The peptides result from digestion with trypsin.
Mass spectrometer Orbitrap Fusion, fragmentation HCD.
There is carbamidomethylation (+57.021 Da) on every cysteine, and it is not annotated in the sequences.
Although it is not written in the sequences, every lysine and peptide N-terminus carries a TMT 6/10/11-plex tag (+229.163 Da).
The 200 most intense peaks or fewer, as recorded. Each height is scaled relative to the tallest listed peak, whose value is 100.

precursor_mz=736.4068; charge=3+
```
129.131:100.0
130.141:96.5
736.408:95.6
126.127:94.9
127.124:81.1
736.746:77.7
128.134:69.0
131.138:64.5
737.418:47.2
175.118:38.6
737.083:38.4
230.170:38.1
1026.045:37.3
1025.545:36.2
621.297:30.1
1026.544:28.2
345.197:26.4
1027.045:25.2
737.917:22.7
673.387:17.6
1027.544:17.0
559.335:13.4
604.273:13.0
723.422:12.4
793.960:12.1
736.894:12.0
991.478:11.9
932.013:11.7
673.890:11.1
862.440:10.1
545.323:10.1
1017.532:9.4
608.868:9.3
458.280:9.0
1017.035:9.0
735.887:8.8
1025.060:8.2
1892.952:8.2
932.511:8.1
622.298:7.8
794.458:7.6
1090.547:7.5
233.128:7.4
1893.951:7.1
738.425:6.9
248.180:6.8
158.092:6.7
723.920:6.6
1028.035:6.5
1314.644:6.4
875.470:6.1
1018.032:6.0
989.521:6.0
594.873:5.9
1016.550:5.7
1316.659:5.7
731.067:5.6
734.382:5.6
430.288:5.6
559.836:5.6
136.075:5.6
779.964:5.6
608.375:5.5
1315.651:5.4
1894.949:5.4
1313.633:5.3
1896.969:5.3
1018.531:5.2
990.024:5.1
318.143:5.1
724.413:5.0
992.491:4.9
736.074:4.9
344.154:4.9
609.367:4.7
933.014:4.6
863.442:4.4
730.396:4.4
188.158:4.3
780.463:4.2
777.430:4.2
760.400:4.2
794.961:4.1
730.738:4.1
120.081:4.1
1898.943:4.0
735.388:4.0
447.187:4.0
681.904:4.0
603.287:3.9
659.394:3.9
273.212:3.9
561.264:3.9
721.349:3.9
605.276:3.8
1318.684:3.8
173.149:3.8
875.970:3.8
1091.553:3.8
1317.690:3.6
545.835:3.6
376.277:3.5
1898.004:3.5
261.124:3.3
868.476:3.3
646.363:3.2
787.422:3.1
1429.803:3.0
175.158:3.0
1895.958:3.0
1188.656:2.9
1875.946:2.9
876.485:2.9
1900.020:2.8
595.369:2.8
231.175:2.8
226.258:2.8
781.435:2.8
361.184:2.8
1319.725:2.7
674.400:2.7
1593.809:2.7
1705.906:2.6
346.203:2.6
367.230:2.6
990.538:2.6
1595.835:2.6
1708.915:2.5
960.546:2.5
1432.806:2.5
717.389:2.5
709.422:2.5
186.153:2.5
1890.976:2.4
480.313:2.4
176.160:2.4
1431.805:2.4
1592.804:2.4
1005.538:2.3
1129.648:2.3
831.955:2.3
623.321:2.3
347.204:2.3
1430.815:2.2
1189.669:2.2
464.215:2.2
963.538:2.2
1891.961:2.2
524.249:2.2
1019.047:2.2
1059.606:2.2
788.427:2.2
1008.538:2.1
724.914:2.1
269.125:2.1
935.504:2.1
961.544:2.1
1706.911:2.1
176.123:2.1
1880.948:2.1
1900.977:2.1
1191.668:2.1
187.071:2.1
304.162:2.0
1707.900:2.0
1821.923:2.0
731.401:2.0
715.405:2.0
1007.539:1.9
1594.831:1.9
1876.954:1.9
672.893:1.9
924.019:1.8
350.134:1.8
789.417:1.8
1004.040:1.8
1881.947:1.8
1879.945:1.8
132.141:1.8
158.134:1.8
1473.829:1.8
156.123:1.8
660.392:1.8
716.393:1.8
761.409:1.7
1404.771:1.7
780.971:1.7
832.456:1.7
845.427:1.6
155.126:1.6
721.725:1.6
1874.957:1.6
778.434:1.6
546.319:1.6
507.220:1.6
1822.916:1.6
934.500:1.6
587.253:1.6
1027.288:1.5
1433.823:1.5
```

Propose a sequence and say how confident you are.
DISTNKVEQIPYGER
Confidence: 0.99

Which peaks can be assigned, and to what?
reporter ion 129.131
reporter ion 130.141
p(3+) 736.408
reporter ion 126.127
reporter ion 127.124
p(3+) M+1 736.746
reporter ion 128.134
reporter ion 131.138
p(3+) M+3 737.418
y(1) 175.118
p(3+) M+2 737.083
cleaved tag 230.170
y(5) 621.297
b(1) 345.197
b(8)(2+) 673.387
b(6)(2+) 559.335
y(5)-NH3 604.273
b(10)(2+) 793.960
y(8) 991.478
y(14)(2+) 932.013
b(8)(2+) M+1 673.890
y(7) 862.440
b(7)(2+) 608.868
b(2) 458.280
y(14)(2+) M+1 932.511
y(5) M+1 622.298
b(10)(2+) M+1 794.458
y(9) 1090.547
int. PY-CO 233.128
y(1)-NH3 158.092
y(13)(2+) 875.470
y(6) 734.382
a(2) 430.288
b(6)(2+) M+1 559.836
Y immonium 136.075
int. PYG 318.143
y(3)-NH3 344.154
b(7)(2+) M+1 609.367
y(14)(2+) M+2 933.014
y(7) M+1 863.442
p-H2O(3+) 730.396
b(5) 760.400
b(10)(2+) M+2 794.961
y(6) M+1 735.388
int. PYGE 447.187
y(5)-H2O 603.287
y(5)-NH3 M+1 605.276
y(13)(2+) M+1 875.970
y(9) M+1 1091.553
int. PY 261.124
b(4) 646.363
y(10)-H2O 1429.803
cleaved tag M+1 231.175
y(11)(2+) 781.435
y(3) 361.184
b(1) M+1 346.203
y(12)(2+) 831.955
y(10)-H2O M+1 1430.815
y(4) 524.249
b(14)-NH3(2+) 1008.538
y(1) M+1 176.123
int. GE 187.071
y(2) 304.162
y(10)-H2O(2+) 715.405
b(12)(2+) 924.019
int. YGE 350.134
reporter ion M+1 132.141
b(9) 1473.829
int. STNK 660.392
b(5) M+1 761.409
y(12)(2+) M+1 832.456
y(4)-NH3 507.220

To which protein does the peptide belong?
YLP motif-containing protein 1 (YLPM1, P49750), residues 1647 to 1661.

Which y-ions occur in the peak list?
y1, y2, y3, y4, y5, y6, y7, y8, y9, y11, y12, y13 and y14.